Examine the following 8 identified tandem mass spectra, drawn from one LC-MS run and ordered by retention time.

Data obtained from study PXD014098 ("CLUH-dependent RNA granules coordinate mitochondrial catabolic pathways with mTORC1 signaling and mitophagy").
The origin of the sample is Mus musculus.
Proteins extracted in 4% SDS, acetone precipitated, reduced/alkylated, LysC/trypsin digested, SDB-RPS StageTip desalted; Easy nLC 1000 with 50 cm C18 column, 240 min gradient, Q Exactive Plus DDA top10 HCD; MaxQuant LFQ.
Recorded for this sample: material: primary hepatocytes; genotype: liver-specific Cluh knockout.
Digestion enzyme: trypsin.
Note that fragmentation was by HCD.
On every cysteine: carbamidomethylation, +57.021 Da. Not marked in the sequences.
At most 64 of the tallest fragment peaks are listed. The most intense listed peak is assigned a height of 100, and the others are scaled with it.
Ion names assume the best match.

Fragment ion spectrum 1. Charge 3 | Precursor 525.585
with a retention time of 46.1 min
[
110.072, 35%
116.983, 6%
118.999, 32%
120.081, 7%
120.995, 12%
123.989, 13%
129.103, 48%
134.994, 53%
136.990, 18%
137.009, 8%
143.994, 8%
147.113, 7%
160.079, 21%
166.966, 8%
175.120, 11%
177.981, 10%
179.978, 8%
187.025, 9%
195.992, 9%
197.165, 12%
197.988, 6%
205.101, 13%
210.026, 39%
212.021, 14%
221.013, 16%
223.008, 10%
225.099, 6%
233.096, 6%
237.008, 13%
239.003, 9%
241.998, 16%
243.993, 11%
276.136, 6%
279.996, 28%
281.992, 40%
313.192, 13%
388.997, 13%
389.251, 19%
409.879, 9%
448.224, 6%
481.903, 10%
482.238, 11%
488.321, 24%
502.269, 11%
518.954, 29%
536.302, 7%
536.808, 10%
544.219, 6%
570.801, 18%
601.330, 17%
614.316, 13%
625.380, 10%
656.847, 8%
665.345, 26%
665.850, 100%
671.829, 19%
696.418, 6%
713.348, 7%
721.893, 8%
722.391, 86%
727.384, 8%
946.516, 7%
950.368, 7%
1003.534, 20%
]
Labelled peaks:
- y1, 175.120
- y3, 389.251
- y4, 488.321
- y5, 625.380
- y5^2+, 313.192
- y6, 696.418
- y8, 946.516
- y9, 1003.534
- y9^2+, 502.269
- y10^2+, 570.801
- y11^2+, 614.316
- y11^3+, 409.879
- y12^2+, 671.829
- y12^3+, 448.224
- y13^3+, 481.903
- b2, 233.096
- b9, 950.368
- b10^2+, 544.219
- y13-H2O^2+, 713.348
- a2, 205.101
- H immonium, 110.072
- y13^3+ 13C, 482.238
Plausible peptides:
1. MTDSHGSYAHVTIR (confidence 0.99)

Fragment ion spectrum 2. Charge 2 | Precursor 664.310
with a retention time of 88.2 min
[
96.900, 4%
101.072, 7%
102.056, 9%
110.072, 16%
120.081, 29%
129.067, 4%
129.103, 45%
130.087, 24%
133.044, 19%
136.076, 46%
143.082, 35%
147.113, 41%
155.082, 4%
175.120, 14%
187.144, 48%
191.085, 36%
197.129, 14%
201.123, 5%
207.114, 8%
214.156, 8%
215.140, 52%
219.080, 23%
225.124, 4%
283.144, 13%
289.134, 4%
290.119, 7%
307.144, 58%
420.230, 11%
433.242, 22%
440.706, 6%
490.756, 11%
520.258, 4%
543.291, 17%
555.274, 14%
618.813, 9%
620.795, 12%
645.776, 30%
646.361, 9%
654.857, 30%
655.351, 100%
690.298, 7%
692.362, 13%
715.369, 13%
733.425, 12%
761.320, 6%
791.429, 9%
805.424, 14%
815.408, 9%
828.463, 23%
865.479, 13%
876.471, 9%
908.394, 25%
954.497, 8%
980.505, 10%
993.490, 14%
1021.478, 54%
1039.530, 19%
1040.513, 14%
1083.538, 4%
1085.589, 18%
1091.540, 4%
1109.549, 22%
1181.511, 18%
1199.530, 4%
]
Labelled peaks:
- y1, 147.113
- y2, 307.144
- y3, 420.230
- y7, 865.479
- y7^2+, 433.242
- y8, 980.505
- y8^2+, 490.756
- y9, 1109.549
- y9^2+, 555.274
- y10^2+, 620.795
- b2, 219.080
- b6, 690.298
- b7, 761.320
- b8, 908.394
- b9, 1021.478
- b10, 1181.511
- y1-H2O, 129.103
- y1-NH3, 130.087
- y2-H2O, 289.134
- y2-NH3, 290.119
- y9-H2O, 1091.540
- a2, 191.085
- a9, 993.490
- E immonium, 102.056
- F immonium, 120.081
- C(cam) immonium, 133.044
Plausible peptides:
1. SMEDARAFLCK (confidence 0.99)

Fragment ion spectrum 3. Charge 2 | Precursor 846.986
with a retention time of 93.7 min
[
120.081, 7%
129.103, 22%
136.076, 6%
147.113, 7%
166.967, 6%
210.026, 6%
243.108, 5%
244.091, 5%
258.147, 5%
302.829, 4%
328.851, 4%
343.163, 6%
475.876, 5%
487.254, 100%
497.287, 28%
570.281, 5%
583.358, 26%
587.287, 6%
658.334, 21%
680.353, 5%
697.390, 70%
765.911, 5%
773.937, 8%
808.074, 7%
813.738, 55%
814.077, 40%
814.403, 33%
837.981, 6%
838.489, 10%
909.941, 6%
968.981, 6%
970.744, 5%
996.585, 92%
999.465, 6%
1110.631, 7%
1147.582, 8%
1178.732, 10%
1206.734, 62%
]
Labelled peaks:
- y1, 147.113
- y4, 487.254
- y6, 697.390
- y10, 1110.631
- b5, 583.358
- b9, 996.585
- b11, 1206.734
- b14^2+, 773.937
- y1-H2O, 129.103
- y2-H2O, 258.147
- a11, 1178.732
- parent-H2O^2+, 837.981
- parent-H2O^2+ 13C, 838.489
Plausible peptides:
1. VRLVDIKGDPIPNEK (confidence 0.90)

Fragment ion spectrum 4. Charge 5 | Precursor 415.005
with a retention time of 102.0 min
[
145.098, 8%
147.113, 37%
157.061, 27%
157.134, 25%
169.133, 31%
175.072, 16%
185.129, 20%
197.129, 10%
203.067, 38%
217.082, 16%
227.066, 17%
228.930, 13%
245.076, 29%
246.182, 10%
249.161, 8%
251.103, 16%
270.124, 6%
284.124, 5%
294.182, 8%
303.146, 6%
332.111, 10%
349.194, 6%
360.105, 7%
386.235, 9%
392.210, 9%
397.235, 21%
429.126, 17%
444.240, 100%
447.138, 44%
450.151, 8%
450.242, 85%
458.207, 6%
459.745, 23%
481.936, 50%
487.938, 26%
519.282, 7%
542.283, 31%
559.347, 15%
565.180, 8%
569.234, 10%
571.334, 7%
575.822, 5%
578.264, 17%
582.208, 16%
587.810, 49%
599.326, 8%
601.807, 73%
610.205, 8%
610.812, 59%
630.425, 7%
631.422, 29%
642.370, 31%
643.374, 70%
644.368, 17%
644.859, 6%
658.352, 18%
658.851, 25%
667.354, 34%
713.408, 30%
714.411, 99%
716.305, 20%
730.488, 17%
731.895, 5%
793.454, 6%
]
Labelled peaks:
- y1, 147.113
- y6^2+, 386.235
- y10^3+, 450.242
- y11^3+, 487.938
- y12^3+, 542.283
- b2, 203.067
- b3, 332.111
- b4, 447.138
- b5, 610.205
- b4-H2O, 429.126
- a2, 175.072
- a5, 582.208
- internal DED, 360.105
Plausible peptides:
1. SDEDYLYREELARFHK (confidence 0.90)

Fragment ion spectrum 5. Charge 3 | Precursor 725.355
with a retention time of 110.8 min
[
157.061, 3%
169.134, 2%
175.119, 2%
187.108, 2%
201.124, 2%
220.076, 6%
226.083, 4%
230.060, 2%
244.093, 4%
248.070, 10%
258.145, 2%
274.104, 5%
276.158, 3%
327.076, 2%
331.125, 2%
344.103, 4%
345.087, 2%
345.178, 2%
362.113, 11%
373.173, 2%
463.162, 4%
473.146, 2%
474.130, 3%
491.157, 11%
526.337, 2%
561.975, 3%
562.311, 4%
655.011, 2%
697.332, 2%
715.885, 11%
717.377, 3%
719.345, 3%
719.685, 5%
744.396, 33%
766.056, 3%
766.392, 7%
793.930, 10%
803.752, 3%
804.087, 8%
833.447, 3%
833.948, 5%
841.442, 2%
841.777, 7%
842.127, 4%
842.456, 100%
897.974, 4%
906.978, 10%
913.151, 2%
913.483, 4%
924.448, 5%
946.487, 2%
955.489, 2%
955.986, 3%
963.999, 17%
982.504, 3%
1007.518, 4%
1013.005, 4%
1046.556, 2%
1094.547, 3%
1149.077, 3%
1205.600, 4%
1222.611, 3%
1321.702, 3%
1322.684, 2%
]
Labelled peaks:
- y1, 175.119
- y13^2+, 715.885
- y14^2+, 744.396
- y15^2+, 793.930
- y16^2+, 842.456
- y17^2+, 906.978
- y18^2+, 963.999
- y19^2+, 1007.518
- b2, 248.070
- b3, 362.113
- b4, 491.157
- y16-H2O^2+, 833.447
- y16-NH3^2+, 833.948
- y17-H2O^2+, 897.974
- y18-NH3^2+, 955.489
- b2-H2O, 230.060
- b3-H2O, 344.103
- b3-NH3, 345.087
- b4-H2O, 473.146
- b4-NH3, 474.130
- a2, 220.076
- a4, 463.162
- parent-NH3^3+, 719.685
- internal SI, 201.124
- internal NE-H2O, 226.083
- internal NE, 244.093
- internal SNE, 331.125
- y18-NH3^2+ 13C, 955.986
Plausible peptides:
1. CSNEPVGPSIAALTSEERTR (confidence 0.90)

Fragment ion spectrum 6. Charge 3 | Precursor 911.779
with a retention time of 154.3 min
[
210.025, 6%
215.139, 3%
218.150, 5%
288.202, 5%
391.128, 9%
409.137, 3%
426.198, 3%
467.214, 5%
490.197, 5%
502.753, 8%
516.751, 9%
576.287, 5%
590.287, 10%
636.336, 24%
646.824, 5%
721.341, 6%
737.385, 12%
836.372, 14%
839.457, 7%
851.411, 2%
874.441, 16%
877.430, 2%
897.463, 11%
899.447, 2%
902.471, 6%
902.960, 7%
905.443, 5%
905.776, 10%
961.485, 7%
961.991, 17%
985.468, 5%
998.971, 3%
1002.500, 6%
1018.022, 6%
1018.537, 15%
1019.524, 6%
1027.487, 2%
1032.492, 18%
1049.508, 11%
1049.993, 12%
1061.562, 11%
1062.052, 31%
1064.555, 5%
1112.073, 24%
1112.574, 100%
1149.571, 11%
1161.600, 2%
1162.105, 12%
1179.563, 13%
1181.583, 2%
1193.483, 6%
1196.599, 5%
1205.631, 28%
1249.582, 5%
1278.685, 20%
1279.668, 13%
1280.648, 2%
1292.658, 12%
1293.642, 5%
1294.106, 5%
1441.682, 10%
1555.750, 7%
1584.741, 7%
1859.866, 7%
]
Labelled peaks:
- y2, 218.150
- y6, 636.336
- y7, 737.385
- y8, 874.441
- y9, 1002.500
- y10, 1149.571
- y12, 1441.682
- y12^2+, 721.341
- y14^2+, 851.411
- b7, 836.372
- b8^2+, 467.214
- b9, 1032.492
- b9^2+, 516.751
- b10, 1179.563
- b10^2+, 590.287
- b11, 1292.658
- b11^2+, 646.824
- b13, 1584.741
- b15, 1859.866
- b16^2+, 998.971
- b17^2+, 1049.508
- b22^2+, 1294.106
- y9-NH3, 985.468
- b21-H2O^2+, 1249.582
- parent-H2O^3+, 905.776
Plausible peptides:
1. YLRDAGCPVFLYEFQHTPSSFAK (confidence 0.99)

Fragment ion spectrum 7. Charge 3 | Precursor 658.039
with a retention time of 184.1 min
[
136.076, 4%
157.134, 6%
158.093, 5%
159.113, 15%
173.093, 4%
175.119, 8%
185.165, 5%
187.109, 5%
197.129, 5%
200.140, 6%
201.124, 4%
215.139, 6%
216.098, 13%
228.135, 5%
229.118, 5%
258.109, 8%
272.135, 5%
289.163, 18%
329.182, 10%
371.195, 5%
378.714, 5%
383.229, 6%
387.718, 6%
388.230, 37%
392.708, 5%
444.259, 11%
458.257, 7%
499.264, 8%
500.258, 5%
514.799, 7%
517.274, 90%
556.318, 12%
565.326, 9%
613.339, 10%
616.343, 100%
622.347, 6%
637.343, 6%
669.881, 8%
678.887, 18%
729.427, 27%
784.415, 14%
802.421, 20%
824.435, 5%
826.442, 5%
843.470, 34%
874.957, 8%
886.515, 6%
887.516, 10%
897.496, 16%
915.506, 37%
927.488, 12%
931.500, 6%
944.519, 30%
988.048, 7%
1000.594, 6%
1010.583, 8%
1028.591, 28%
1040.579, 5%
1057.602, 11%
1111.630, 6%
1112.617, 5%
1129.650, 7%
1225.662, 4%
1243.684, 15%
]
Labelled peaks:
- y1, 175.119
- y3, 289.163
- y4, 388.230
- y5, 517.274
- y6, 616.343
- y7, 729.427
- y8, 843.470
- y9, 944.519
- y10, 1057.602
- y16^2+, 886.515
- b3, 258.109
- b4, 371.195
- b7, 802.421
- b8, 915.506
- b8^2+, 458.257
- b9, 1028.591
- b9^2+, 514.799
- b10^2+, 565.326
- b11, 1243.684
- b11^2+, 622.347
- b12^2+, 678.887
- y1-NH3, 158.093
- y3-NH3, 272.135
- y5-H2O, 499.264
- y8-NH3, 826.442
- y9-NH3, 927.488
- y10-NH3, 1040.579
- b6-H2O, 637.343
- b7-H2O, 784.415
- b7-H2O^2+, 392.708
- b8-H2O, 897.496
- b9-H2O, 1010.583
- b10-H2O, 1111.630
- b10-NH3, 1112.617
- b10-H2O^2+, 556.318
- b11-H2O, 1225.662
- b11-H2O^2+, 613.339
- b12-H2O^2+, 669.881
- a2, 173.093
- a8, 887.516
- a9, 1000.594
- internal LT-H2O, 197.129
- internal NL-CO, 200.140
- internal VE-CO, 201.124
- internal LT, 215.139
- internal TN, 216.098
- internal NL, 228.135
- internal VE, 229.118
- internal LTN, 329.182
Plausible peptides:
1. EAGIRQFLLTNLVEVGGR (confidence 0.99)

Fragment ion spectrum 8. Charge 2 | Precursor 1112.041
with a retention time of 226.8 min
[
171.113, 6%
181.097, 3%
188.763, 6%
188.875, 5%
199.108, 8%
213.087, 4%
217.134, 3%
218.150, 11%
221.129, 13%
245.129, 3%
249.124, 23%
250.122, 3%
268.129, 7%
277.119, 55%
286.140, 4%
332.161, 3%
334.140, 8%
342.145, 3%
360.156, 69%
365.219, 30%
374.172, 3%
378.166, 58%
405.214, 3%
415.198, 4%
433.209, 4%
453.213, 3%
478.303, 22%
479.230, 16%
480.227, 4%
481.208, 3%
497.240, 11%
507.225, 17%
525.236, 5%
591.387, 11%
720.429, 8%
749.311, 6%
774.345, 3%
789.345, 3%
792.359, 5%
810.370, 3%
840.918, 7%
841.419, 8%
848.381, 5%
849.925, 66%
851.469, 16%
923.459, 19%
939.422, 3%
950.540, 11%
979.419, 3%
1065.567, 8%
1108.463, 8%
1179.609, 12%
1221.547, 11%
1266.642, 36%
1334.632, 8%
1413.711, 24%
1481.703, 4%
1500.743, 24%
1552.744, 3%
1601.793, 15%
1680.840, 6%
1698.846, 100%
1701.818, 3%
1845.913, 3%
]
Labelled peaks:
- y2, 218.150
- y3, 365.219
- y4, 478.303
- y5, 591.387
- y6, 720.429
- y7, 851.469
- y8, 950.540
- y9, 1065.567
- y10, 1179.609
- y11, 1266.642
- y12, 1413.711
- y13, 1500.743
- y14, 1601.793
- y15, 1698.846
- y15^2+, 849.925
- y16, 1845.913
- y16^2+, 923.459
- b2, 277.119
- b3, 378.166
- b4, 525.236
- b7, 810.370
- y15-H2O, 1680.840
- y15-H2O^2+, 840.918
- y15-NH3^2+, 841.419
- b3-H2O, 360.156
- b4-H2O, 507.225
- b7-H2O, 792.359
- b8-H2O, 939.422
- a2, 249.124
- a4, 497.240
- internal PT-CO, 171.113
- internal PT-H2O, 181.097
- internal PT, 199.108
- internal FP-CO, 217.134
- internal FP, 245.129
- internal PTS-H2O, 268.129
- internal PTS, 286.140
- internal MEI, 374.172
- internal FPTS, 433.209
Plausible peptides:
1. FETFPTSFSNDVMEIIFAK (confidence 0.99)